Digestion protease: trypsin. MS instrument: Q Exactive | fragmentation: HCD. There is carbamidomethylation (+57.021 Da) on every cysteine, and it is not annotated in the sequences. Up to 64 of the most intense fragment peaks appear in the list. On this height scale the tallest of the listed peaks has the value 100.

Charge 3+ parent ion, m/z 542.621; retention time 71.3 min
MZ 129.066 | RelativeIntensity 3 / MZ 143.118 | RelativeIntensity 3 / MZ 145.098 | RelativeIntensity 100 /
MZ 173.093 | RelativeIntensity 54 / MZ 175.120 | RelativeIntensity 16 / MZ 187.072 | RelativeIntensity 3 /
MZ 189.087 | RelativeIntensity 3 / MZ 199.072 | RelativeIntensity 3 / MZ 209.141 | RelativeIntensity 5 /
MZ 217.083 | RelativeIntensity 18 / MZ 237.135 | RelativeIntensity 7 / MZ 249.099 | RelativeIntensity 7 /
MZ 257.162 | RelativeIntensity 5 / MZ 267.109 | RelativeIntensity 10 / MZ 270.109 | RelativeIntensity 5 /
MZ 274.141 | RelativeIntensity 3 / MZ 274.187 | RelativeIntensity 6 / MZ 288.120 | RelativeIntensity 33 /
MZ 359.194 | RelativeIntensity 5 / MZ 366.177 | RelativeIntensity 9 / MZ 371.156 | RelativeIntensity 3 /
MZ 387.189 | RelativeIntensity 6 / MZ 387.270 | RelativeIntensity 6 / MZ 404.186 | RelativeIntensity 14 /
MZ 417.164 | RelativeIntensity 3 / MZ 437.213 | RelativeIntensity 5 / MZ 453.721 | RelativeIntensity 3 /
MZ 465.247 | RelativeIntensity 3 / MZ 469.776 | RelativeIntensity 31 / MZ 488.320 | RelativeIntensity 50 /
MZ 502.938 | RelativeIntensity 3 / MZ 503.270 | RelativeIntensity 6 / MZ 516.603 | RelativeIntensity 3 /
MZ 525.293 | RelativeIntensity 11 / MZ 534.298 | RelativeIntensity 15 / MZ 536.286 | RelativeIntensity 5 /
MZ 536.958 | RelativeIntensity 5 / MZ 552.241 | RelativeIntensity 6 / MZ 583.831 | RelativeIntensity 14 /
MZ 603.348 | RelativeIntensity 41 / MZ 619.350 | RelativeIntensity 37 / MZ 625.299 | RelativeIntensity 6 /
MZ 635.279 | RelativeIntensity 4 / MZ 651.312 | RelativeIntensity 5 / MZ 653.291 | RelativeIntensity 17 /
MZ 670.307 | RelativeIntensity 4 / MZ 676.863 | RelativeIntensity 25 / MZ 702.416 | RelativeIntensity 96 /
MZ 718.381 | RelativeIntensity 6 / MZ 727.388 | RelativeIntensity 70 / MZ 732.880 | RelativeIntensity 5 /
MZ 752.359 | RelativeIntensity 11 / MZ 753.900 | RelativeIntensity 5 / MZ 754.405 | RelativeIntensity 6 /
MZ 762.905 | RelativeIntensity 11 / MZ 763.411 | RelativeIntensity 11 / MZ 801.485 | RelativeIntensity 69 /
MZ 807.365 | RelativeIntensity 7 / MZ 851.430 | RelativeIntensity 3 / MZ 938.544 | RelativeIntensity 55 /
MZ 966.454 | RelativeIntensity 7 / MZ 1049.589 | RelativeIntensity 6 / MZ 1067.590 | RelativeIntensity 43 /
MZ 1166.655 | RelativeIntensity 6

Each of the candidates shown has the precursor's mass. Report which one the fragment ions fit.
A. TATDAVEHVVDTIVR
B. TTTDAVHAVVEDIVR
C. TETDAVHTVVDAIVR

(A)

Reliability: high, 99%
Explained peaks:
  145.098 a2
  173.093 b2
  175.120 y1
  187.072 internal-DA
  189.087 internal-TD-CO
  199.072 internal-TD-H2O
  209.141 internal-HV-CO
  217.083 internal-TD
  237.135 internal-HV
  249.099 internal-EH-H2O
  257.162 y2-NH3
  267.109 internal-EH
  270.109 internal-ATD-H2O
  274.141 b3
  274.187 y2
  288.120 internal-ATD
  366.177 internal-VEH
  371.156 b4-H2O
  387.189 internal-TDAV
  387.270 y3
  404.186 b8-H2O(2+)
  437.213 internal-AVEH
  453.721 b9-H2O(2+)
  465.247 internal-VEHV
  469.776 y8(2+)
  488.320 y4
  525.293 y9-H2O(2+)
  534.298 y9(2+)
  583.831 y10(2+)
  603.348 y5
  619.350 y11(2+)
  670.307 b7-H2O
  676.863 y12(2+)
  702.416 y6
  718.381 y13-H2O(2+)
  727.388 y13(2+)
  753.900 y14-H2O(2+)
  754.405 y14-H2O(2+) iso1
  762.905 y14(2+)
  763.411 y14(2+) iso1
  801.485 y7
  807.365 b8-H2O
  938.544 y8
  1067.590 y9
  1166.655 y10